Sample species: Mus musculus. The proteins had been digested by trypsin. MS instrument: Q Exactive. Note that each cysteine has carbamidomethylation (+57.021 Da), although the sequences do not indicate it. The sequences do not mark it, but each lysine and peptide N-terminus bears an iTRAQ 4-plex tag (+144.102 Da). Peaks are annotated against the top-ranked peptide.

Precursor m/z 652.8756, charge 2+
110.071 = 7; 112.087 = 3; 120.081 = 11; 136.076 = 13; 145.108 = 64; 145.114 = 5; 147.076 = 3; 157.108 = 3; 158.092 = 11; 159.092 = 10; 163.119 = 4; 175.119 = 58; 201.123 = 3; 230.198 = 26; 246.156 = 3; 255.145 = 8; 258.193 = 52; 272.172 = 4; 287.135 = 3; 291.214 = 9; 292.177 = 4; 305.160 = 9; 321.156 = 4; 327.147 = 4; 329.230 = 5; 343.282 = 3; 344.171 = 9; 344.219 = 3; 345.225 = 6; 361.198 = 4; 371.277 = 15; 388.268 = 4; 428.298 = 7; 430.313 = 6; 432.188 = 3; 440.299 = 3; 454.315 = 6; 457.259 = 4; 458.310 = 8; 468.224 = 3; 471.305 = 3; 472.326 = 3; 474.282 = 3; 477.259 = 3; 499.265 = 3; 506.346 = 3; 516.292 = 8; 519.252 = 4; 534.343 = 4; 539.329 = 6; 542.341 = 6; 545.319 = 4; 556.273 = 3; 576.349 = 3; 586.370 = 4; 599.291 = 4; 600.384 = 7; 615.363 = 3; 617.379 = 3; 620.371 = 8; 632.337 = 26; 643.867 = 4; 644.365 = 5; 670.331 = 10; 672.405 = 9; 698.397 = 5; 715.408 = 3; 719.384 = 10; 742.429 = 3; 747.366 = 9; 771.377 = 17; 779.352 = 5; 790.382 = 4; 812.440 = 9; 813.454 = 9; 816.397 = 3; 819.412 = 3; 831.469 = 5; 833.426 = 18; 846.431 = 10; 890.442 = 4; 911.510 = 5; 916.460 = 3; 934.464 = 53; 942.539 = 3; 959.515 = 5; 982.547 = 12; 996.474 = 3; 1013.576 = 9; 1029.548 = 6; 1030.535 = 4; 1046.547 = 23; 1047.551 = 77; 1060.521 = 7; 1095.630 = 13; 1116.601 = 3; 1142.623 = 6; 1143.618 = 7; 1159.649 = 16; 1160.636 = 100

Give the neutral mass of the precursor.
With 1.00728 as the proton mass, (m/z − 1.00728) × 2 = 1303.737 Da.

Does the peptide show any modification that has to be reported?
Modifications to report: none.

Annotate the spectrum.
112.087 -> Imm-R-NH3, 145.108 -> cleaved tag, 157.108 -> y1-H2O, 158.092 -> y1-NH3, 159.092 -> Imm-W, 175.119 -> y1, 230.198 -> a1, 258.193 -> b1, 343.282 -> a2, 344.171 -> y2-NH3, 361.198 -> y2, 371.277 -> b2, 454.315 -> b3-H2O, 457.259 -> y3-NH3, 472.326 -> b3, 474.282 -> y3, 545.319 -> y4, 586.370 -> b4, 643.867 -> precursor-H2O 2+, 644.365 -> precursor-NH3 2+, 719.384 -> y6, 813.454 -> b7-H2O, 816.397 -> y7-NH3, 831.469 -> b7, 833.426 -> y7, 916.460 -> y8-H2O, 1029.548 -> y9-H2O, 1030.535 -> y9-NH3, 1047.551 -> y9

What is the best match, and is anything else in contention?
LLTNSSALWR
Confidence: near certain, 99%

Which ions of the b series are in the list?
b1, b2, b3, b4 and b7.

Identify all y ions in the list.
y1, y2, y3, y4, y6, y7 and y9.

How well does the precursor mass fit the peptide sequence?
The deviation from the calculated m/z of 652.8758 is -0.3 ppm.